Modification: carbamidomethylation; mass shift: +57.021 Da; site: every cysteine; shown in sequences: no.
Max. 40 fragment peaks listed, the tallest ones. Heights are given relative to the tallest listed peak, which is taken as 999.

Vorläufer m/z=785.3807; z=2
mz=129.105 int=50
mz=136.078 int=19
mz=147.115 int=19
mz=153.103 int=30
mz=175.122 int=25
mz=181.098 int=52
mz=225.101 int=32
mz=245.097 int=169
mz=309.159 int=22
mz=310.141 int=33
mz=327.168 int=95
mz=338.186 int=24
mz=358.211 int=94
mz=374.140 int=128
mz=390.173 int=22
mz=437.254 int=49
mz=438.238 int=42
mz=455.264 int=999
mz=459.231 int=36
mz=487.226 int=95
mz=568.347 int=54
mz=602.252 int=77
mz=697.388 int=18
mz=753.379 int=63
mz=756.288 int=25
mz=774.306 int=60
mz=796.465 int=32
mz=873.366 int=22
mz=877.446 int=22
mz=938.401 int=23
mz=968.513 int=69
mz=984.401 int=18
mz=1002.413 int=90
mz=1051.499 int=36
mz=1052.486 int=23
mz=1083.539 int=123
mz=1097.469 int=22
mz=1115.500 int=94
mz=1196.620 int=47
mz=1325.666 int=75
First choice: PM[Oxidation]EIDGDVEIPPNK
Confidence in the match: 99%
PTMs: oxidation on M2 | Mass error: +4.9 ppm | Share of listed intensity explained: 88%
Interpreted peaks: 147.12 y(1)+, 181.10 b(2)-CH4SO+, 245.10 b(2)+, 309.16 internal PPN, 310.14 b(3)-CH4SO+, 358.21 y(3)+, 374.14 b(3)+, 390.17 internal M[Oxidation]EI, 437.25 y(4)-H2O+, 438.24 y(4)-NH3+, 455.26 y(4)+, 459.23 a(4)+, 487.23 b(4)+, 568.35 y(5)+, 602.25 b(5)+, 697.39 y(6)+, 753.38 prec-CH4SO++, 756.29 b(7)-H2O+, 774.31 b(7)+, 796.47 y(7)+, 873.37 b(8)+, 968.51 y(9)+, 984.40 b(9)-H2O+, 1002.41 b(9)+, 1051.50 b(10)-CH4SO+, 1083.54 y(10)+, 1115.50 b(10)+, 1196.62 y(11)+, 1325.67 y(12)+

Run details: The specimen is from Homo sapiens. The proteins underwent trypsin digestion. Method used for fragmentation: HCD.